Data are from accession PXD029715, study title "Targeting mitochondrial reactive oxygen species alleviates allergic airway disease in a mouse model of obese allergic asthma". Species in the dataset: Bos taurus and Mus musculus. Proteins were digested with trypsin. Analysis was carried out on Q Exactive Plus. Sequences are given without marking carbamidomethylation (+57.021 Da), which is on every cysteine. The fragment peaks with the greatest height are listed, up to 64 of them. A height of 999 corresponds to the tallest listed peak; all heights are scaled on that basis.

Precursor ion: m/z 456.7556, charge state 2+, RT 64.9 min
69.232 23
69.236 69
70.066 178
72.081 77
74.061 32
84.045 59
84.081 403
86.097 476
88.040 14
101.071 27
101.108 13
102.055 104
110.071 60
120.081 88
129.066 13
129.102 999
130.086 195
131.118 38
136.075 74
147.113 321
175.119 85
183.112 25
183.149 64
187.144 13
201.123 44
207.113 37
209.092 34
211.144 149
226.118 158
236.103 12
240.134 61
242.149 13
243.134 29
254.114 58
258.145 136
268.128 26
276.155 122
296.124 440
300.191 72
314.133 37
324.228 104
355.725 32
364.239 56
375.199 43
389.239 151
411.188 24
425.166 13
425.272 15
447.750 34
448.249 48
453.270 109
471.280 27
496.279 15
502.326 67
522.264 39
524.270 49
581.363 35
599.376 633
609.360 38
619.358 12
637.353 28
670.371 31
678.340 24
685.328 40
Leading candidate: EPSPLLEK
Probability correct: 0.98
Lower-ranked matches: none
Elemental formula: C41H69N9O14 | Error: +0.3 ppm | Intensity explained: 78% | Precursor neutral mass: 911.497 Da | Order not fixed by the main ion series: E1-S3
What each peak is:
- Imm-P, 70.07
- Imm-E-H2O, 84.05
- Imm-K-NH3, 84.08
- Imm-L/I, 86.10
- Imm-K, 101.11
- a1+, 102.06
- y1-H2O+, 129.10
- y1-NH3+, 130.09
- y1+, 147.11
- internal-PL-CO, 183.15
- b2-H2O+, 209.09
- internal-PL, 211.14
- internal-LE, 243.13
- y2-H2O+, 258.15
- y2+, 276.16
- b3-H2O+, 296.12
- y5++, 300.19
- b3+, 314.13
- internal-PLL, 324.23
- y3+, 389.24
- b4+, 411.19
- precursor-H2O++, 447.75
- internal-PLLE, 453.27
- a5+, 496.28
- y4+, 502.33
- b5+, 524.27
- y5-H2O+, 581.36
- y5+, 599.38
- a6+, 609.36
- b6+, 637.35